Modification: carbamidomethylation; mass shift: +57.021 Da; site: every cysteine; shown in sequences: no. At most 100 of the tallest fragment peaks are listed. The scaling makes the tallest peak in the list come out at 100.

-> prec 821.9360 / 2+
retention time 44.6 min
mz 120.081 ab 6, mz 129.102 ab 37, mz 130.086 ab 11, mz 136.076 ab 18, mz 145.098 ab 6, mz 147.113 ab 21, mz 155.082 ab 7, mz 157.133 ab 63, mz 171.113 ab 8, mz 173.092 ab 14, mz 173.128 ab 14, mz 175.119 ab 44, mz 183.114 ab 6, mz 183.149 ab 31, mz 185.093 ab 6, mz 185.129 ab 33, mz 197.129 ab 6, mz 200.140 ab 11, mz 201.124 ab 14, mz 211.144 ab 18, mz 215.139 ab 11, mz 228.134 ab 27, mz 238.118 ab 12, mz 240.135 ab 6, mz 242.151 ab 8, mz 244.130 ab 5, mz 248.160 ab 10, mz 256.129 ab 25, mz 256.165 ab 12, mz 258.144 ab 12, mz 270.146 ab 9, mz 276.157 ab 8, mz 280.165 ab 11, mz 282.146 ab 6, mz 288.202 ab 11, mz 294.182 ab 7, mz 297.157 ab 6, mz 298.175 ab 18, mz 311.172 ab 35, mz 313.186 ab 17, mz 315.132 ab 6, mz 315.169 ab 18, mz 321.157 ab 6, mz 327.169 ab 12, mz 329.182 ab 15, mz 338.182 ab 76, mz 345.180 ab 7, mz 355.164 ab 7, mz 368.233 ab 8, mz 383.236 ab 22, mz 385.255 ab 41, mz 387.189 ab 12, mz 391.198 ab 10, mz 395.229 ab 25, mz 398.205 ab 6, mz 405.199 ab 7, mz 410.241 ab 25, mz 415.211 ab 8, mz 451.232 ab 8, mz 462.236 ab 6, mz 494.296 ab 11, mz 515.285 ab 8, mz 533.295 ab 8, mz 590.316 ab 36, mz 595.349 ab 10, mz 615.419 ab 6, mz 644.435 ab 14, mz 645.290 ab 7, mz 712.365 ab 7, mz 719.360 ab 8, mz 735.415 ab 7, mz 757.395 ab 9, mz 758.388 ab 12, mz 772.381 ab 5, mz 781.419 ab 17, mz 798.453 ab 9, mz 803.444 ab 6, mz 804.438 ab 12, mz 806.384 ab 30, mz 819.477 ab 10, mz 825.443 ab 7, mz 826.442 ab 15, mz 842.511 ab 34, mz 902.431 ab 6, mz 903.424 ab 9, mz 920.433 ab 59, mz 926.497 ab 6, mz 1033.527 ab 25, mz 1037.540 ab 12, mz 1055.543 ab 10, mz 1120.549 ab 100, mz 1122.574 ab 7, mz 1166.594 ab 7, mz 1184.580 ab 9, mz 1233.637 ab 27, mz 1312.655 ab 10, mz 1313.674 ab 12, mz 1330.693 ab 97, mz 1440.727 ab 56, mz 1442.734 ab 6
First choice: AIQPISINSEGKEEK
Posterior probability: 99%
PTMs: none; Mass error: +0.0 ppm; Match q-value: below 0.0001; Neutral mass: 1641.857 Da; Order not fixed by the main ion series: A1-I2
Annotated peaks: {"y1-H2O": 129.102, "y1-NH3": 130.086, "y1": 147.113, "a2": 157.133, "int IS-CO": 173.128, "int IS-H2O": 183.114, "int PI-CO": 183.149, "b2": 185.129, "int IN-CO": 200.140, "int IS": 201.124, "int PI": 211.144, "int IN": 228.134, "int IQ": 242.151, "y2-H2O": 258.144, "y2": 276.157, "int PIS-H2O": 280.165, "int SIN-H2O": 297.157, "int PIS": 298.175, "b3": 313.186, "int SIN": 315.169, "y3-H2O": 387.189, "y3": 405.199, "b4": 410.241, "y4-H2O": 515.285, "y4": 533.295, "y5": 590.316, "y6": 719.360, "y7": 806.384, "b8-H2O": 819.477, "y8-H2O": 902.431, "y8": 920.433, "y9": 1033.527, "y10": 1120.549, "y11": 1233.637, "y12-NH3": 1313.674, "y12": 1330.693, "y13-H2O": 1440.727}

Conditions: Source organism: Schistosoma mansoni. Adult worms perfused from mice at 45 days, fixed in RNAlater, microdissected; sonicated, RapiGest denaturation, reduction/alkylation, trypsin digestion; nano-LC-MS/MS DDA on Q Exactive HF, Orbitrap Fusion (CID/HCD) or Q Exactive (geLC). Experimental condition: material: male head; time: adult, 45 days after mouse infection; sex: male. Proteins were digested with trypsin.